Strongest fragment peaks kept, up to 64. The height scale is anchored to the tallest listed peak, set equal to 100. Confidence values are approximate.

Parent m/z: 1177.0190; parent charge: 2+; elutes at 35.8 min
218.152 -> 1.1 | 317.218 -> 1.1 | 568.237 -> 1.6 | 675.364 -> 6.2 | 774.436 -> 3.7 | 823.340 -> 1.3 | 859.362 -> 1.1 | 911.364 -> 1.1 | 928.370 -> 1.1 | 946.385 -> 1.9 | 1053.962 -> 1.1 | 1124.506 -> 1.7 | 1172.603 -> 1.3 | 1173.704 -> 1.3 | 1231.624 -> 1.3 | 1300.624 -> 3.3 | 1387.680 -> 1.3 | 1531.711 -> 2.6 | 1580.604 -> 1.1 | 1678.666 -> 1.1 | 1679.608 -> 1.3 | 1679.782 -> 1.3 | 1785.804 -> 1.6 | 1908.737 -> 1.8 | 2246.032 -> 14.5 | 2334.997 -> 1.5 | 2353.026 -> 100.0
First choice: VFSSM[Dioxidation]FGSSC[Carbamidomethyl]NEDVVTEQVAK [35%]; alternatively other [65%]
Observed mass: 2352.023 Da
Interpreted peaks: prec = 2353.026 | y6 = 675.364 | y7 = 774.436 | b17 = 1908.737 | y11 = 1231.624 | b15 = 1678.666 | y2 = 218.152 | y3 = 317.218 | y19++ = 1053.962

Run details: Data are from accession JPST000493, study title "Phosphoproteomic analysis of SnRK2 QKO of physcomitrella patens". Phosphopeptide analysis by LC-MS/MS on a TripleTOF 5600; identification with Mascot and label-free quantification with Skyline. Sample conditions: organism: Physcomitrella patens. The digesting enzyme was trypsin. Data acquired on TripleTOF 5600.